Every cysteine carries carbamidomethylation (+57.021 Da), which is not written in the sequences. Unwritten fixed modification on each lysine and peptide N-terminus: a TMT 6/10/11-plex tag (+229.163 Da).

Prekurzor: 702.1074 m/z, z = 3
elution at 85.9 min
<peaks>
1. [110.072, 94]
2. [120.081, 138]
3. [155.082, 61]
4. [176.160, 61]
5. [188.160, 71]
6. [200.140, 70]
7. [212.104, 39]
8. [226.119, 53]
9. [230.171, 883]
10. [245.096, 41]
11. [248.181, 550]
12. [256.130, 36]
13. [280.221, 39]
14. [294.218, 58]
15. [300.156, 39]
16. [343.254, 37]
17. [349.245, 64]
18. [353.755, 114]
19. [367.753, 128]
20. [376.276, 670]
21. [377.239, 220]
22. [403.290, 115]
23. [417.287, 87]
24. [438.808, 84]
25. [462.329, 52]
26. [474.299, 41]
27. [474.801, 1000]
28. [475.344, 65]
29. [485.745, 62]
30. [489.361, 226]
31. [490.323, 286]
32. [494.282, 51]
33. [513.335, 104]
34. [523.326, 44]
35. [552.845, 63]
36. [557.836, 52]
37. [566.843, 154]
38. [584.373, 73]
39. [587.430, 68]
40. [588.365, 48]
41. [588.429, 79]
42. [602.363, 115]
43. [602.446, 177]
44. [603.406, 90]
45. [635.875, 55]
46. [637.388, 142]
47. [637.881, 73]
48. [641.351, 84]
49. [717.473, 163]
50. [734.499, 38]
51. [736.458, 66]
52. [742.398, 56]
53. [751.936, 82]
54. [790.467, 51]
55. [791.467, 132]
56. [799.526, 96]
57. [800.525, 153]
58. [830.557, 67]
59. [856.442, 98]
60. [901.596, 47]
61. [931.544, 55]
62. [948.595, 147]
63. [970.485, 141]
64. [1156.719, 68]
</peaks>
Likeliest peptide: KFVDPSAALDLLK
Chance of being right: 99%
Modifications: only the fixed ones; Theoretical neutral mass: 2103.2912 Da; Protein match: Ubiquitin carboxyl-terminal hydrolase 28 (Usp28, Q5I043); Location: 231-243; Species: Mus musculus; Order not fixed by the main ion series: none
Fragment assignments: 120.081 immonium F; 230.171 intact tag; 256.130 internal PSA; 294.218 b1++; 300.156 internal ALD; 367.753 b2++; 376.276 y1; 417.287 b3++; 474.801 b4++; 489.361 y2; 523.326 b5++; 557.836 b6-H2O++; 566.843 b6++; 587.430 b1; 602.363 b7++; 602.446 y3; 637.881 b8++; 717.473 y4; 734.499 b2; 751.936 b10++; 830.557 y5; 901.596 y6; 948.595 b4; 1156.719 y9

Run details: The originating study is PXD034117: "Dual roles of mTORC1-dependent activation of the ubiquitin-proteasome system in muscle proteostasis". Source species: Mus musculus. Sample details: material: skeletal muscle. Digestion protease: trypsin. Mass spectrometer used: Q Exactive HF.